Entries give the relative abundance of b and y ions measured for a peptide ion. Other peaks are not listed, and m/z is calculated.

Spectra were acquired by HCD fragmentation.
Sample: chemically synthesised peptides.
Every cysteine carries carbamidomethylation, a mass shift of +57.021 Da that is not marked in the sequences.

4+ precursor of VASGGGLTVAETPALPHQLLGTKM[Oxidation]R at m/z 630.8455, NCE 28
171.113;0.241 (b2)
175.119;0.030 (y1)
258.145;0.052 (b3)
372.188;0.034 (b5)
493.282;0.226 (y13³⁺)
526.964;0.140 (y14³⁺)
542.293;0.053 (b7)
598.832;0.378 (y10²⁺)
608.318;0.078 (y5)
643.341;0.112 (b8)
655.374;0.060 (y11²⁺)
660.363;0.052 (y18³⁺)
690.893;0.081 (y12²⁺)
739.419;1.000 (y13²⁺)
742.409;0.092 (b9)
784.090;0.055 (y23³⁺)
789.943;0.215 (y14²⁺)
813.446;0.046 (b10)
854.464;0.220 (y15²⁺)
889.983;0.339 (y16²⁺)
939.517;0.091 (y17²⁺)
942.489;0.060 (b11)
990.041;0.073 (y18²⁺)
1196.657;0.073 (y10)

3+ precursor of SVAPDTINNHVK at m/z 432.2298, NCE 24
147.113;0.051 (y1)
187.108;0.307 (b2)
246.181;0.023 (y2)
258.145;0.053 (b3)
362.709;0.008 (y6²⁺)
383.240;0.014 (y3)
413.233;0.029 (y7²⁺)
470.746;0.057 (y8²⁺)
497.283;0.017 (y4)
519.272;0.674 (y9²⁺)
554.791;1.000 (y10²⁺)
571.272;0.008 (b6)
604.325;0.018 (y11²⁺)
611.326;0.102 (y5)
724.410;0.044 (y6)
825.458;0.065 (y7)
940.485;0.092 (y8)
1037.537;0.008 (y9)

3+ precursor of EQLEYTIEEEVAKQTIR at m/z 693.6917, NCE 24
175.119;0.016 (y1)
258.108;0.172 (b2)
288.203;0.004 (y2)
323.206;0.004 (y5²⁺)
358.724;0.008 (y6²⁺)
371.193;0.036 (b3)
389.251;0.012 (y3)
408.259;0.008 (y7²⁺)
472.780;0.010 (y8²⁺)
500.235;0.016 (b4)
517.309;0.021 (y4)
537.301;0.032 (y9²⁺)
601.822;0.163 (y10²⁺)
645.404;0.014 (y5)
658.364;0.233 (y11²⁺)
663.298;0.007 (b5)
708.888;0.656 (y12²⁺)
716.441;0.032 (y6)
790.420;1.000 (y13²⁺)
815.510;0.020 (y7)
854.941;0.657 (y14²⁺)
911.483;0.590 (y15²⁺)
944.552;0.013 (y8)
975.513;0.006 (y16²⁺)
1073.595;0.014 (y9)
1202.638;0.019 (y10)

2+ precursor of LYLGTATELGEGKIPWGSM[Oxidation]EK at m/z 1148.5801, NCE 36
147.113;0.056 (y1)
276.155;0.035 (y2)
277.155;0.563 (b2)
390.239;0.047 (b3)
423.191;0.079 (y3)
447.260;0.018 (b4)
510.223;0.074 (y4)
548.308;0.020 (b5)
567.244;0.223 (y5)
619.345;0.023 (b6)
753.324;0.072 (y6)
849.435;0.045 (b8)
850.376;1.000 (y7)
963.460;0.103 (y8)
1091.555;0.028 (y9)
1148.583;0.143 (b11)
1277.620;0.025 (y11)
1334.641;0.101 (y12)
1446.784;0.046 (b14)
1447.725;0.068 (y13)
1677.815;0.020 (y15)

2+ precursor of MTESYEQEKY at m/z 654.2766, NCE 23
182.081;0.114 (y1)
233.095;0.496 (b2)
310.176;0.158 (y2)
362.138;0.106 (b3)
439.219;0.087 (y3)
449.170;0.088 (b4)
538.233;0.051 (y8²⁺)
563.740;0.055 (b9²⁺)
567.277;0.111 (y4)
588.756;0.151 (y9²⁺)
612.233;0.033 (b5)
696.320;0.226 (y5)
741.276;0.065 (b6)
859.383;0.267 (y6)
869.335;0.042 (b7)
946.415;0.673 (y7)
998.377;0.134 (b8)
1075.458;1.000 (y8)
1126.472;0.062 (b9)
1176.505;0.493 (y9)